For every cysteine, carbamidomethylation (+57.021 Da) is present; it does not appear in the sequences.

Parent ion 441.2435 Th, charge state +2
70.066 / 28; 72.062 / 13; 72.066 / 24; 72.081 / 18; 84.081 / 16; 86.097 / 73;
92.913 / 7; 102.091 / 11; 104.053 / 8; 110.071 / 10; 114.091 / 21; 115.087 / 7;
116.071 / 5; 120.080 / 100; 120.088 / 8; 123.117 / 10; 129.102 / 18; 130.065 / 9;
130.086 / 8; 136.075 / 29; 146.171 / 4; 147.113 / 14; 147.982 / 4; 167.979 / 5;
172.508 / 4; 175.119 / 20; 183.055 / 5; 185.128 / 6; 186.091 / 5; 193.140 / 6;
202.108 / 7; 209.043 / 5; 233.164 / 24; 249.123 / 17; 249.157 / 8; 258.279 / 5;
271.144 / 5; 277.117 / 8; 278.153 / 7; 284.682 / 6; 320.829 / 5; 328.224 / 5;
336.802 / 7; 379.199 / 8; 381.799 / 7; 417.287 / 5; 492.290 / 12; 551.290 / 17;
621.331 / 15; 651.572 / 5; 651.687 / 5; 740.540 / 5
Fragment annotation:
  84.081 imm(K-NH3)
  86.097 imm(L/I)
  104.053 imm(M)
  120.080 imm(F)
  129.102 y1-H2O
  130.086 y1-NH3
  147.113 y1
  249.123 a2
  277.117 b2
  278.153 y2
  328.224 internal-IIT
  379.199 y3
  492.290 y4
Interpretation: FEIITMK
How sure: firm
Elemental formula: C41H68N8O11S; Precursor mass error: -0.4 ppm; Intensity explained: 43%; Source protein: Acetylornithine aminotransferase (argD, A0A0K2G7C3); Protein's organism: Nitrospira moscoviensis; Observed mass: 880.472 Da

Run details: The sample material stems from Nitrospira moscoviensis. Sample conditions: run type: fraction series; strain: M-1; genome: NZ_CP011801.1; material: cells; medium: NOB mineral salts medium with nitrite; setting: membrane bioreactor, steady state; extract: soluble protein fraction, high pH reversed-phase fractionated; fraction: high pH fraction 8. Proteolysis was carried out with trypsin. The peptides were measured on Q Exactive.